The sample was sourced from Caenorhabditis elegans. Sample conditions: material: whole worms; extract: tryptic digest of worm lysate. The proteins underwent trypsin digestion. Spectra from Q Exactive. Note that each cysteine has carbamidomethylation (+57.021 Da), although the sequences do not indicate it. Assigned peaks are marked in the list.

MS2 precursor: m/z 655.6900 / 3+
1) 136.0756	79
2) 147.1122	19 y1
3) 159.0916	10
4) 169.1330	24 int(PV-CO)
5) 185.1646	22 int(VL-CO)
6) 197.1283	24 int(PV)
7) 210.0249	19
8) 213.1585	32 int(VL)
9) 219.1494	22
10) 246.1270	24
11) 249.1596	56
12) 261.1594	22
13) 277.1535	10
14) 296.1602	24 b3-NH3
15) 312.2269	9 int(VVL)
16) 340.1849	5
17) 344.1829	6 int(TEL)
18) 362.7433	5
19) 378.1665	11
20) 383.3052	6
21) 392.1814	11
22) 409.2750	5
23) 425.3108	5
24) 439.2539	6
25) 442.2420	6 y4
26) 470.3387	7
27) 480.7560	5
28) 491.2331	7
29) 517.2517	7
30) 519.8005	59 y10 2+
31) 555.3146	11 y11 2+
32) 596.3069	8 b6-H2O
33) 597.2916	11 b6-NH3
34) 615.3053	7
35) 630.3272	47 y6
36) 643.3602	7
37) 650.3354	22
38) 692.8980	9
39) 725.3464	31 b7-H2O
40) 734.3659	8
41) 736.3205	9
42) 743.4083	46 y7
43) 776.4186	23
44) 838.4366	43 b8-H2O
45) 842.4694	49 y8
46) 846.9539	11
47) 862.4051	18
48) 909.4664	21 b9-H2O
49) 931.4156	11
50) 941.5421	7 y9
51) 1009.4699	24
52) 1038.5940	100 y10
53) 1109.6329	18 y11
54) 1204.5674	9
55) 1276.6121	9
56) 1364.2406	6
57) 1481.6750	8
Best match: QLAAETELAPVVLSTSHAK [90%]
Modifications: none | Molecular formula: C86H145N23O29 | Calculated monoisotopic mass: 1964.0579 Da | Matched intensity: 55% | Bond coverage: 8 of 18 | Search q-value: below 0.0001 | Protein match: Transaldolase (tald-1, Q966C7) | Order not shown by the fragments: Q1-L8, S14-T15, S16-A18